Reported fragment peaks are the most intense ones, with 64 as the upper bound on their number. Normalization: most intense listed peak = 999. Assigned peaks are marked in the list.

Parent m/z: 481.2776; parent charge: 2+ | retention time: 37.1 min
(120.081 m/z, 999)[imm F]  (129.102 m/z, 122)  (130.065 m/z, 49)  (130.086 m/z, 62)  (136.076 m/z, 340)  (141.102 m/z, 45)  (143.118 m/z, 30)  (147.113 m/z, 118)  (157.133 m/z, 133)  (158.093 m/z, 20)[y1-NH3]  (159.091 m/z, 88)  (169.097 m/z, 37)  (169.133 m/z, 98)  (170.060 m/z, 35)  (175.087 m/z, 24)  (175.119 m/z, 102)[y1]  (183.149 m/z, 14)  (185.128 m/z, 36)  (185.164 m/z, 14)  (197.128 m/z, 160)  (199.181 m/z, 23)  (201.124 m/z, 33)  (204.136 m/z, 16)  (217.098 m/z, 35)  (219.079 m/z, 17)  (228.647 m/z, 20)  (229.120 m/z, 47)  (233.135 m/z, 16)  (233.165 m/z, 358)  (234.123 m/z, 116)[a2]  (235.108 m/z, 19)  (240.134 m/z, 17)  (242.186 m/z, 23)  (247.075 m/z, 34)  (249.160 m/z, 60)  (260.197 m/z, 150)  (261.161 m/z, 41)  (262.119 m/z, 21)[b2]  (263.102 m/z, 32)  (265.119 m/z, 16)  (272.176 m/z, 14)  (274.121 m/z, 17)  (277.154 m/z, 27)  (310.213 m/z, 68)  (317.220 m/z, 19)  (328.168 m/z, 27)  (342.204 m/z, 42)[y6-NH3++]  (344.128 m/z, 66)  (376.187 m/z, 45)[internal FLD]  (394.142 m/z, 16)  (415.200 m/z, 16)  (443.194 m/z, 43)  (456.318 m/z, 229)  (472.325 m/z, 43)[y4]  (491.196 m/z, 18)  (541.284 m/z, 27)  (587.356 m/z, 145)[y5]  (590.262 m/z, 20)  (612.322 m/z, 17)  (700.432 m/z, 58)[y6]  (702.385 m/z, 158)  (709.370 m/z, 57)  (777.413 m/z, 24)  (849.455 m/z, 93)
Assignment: NFLDIAIR (highly likely)
Modified residues: none
Elemental formula: C44H72N12O12
Calculated monoisotopic mass: 960.5393 Da
Precursor mass error: +1.4 ppm
Intensity explained: 32%
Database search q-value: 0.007
Neutral mass: 960.541 Da
Order not shown by the fragments: N1-F2, I5-I7

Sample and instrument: Protease for the digest: trypsin. Which instrument and fragmentation? Q Exactive HF and HCD.